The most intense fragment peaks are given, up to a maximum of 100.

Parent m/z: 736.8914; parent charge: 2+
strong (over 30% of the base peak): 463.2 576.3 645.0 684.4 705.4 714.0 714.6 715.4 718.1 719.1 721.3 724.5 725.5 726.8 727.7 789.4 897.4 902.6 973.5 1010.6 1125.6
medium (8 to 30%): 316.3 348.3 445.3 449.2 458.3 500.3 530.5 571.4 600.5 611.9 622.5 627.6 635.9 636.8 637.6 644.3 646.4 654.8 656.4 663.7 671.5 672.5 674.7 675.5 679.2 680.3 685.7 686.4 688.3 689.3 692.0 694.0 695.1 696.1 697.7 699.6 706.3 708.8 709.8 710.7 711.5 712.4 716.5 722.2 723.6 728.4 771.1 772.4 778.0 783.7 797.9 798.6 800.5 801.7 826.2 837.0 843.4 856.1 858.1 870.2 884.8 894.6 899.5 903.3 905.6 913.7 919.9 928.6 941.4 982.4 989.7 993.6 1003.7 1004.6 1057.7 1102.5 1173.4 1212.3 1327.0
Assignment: LAWEAINVLDSNK
Confidence in the match: 99%
Next best: none found
Mods: none
Molecular formula: C66H105N17O21
Mass error: +0.8 ppm
Intensity explained: 33%
Bond coverage: 8 of 12
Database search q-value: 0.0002
Residues whose order the peaks leave open: L1-A2, N7-V8, S11-K13
Peak assignments:
- 348.3: y3
- 463.2: y4
- 500.3: b4
- 576.3: y5
- 645.0: y11++
- 684.4: b6
- 727.7: p-H2O++
- 772.4: y7-NH3
- 789.4: y7
- 897.4: b8
- 902.6: y8
- 973.5: y9
- 1010.6: b9
- 1102.5: y10
- 1125.6: b10

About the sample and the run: Organisms in this study: Bathymodiolus thermophilus and Bathymodiolus azoricus. The sample: material: gill tissue. Proteins were digested with trypsin. Fragment m/z values are accurate only to about 0.5.